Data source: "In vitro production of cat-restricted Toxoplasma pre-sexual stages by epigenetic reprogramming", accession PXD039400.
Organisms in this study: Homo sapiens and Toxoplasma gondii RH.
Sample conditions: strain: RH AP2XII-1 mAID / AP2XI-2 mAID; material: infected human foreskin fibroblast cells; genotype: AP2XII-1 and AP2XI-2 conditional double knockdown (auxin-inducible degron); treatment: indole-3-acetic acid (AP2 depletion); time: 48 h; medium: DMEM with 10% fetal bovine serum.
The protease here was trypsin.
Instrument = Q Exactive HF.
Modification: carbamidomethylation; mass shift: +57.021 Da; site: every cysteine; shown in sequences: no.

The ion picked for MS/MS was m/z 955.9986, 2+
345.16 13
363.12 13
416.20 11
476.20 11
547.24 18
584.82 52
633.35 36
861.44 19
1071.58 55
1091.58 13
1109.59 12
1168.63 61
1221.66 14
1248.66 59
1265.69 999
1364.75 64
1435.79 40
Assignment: AMCLAVPPPISTQEAVAR [very likely, 90%]
Precursor error: +3.8 ppm
Stretches of unproven order: A1-C3, P9-I10, S11-R18
Annotation:
345.16 13 internal CLA
363.12 13 b3
416.20 11 n/a
476.20 11 b4
547.24 18 b5
584.82 52 y11 2+
633.35 36 y12 2+
861.44 19 y8
1071.58 55 y10
1091.58 13 n/a
1109.59 12 n/a
1168.63 61 y11
1221.66 14 n/a
1248.66 59 y12-NH3
1265.69 999 y12
1364.75 64 y13
1435.79 40 y14